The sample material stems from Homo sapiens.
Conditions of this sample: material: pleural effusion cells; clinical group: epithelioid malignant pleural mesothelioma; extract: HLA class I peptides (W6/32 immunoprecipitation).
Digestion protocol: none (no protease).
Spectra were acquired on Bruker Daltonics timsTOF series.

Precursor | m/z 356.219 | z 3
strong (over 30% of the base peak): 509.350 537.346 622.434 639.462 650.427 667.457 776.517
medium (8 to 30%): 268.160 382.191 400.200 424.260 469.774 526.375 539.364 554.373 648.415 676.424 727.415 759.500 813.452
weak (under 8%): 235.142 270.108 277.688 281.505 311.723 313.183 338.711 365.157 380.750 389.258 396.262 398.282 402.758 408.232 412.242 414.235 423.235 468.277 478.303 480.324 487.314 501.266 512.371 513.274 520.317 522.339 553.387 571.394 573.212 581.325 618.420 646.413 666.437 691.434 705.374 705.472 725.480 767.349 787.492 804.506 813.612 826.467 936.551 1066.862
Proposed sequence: KRVGLIHML
Reliability: 99%
Modifications: none
Share of listed intensity explained: 51%
Cleavages seen: 5 of 8
Protein: Chitinase domain-containing protein 1 (CHID1, Q9BWS9)
Residues: 201-209
Protein's organism: Homo sapiens
Fragment matches:
400.200 y(3)+
513.274 y(4)+
469.774 y(8)++
554.373 b(5)+
277.688 b(5)++
667.457 b(6)+
804.506 b(7)+
402.758 b(7)++
468.277 b(8)++
382.191 y(3)-H2O+
424.260 b(4)-NH3+
537.346 b(5)-NH3+
650.427 b(6)-NH3+
787.492 b(7)-NH3+
526.375 a(5)+
639.462 a(6)+
776.517 a(7)+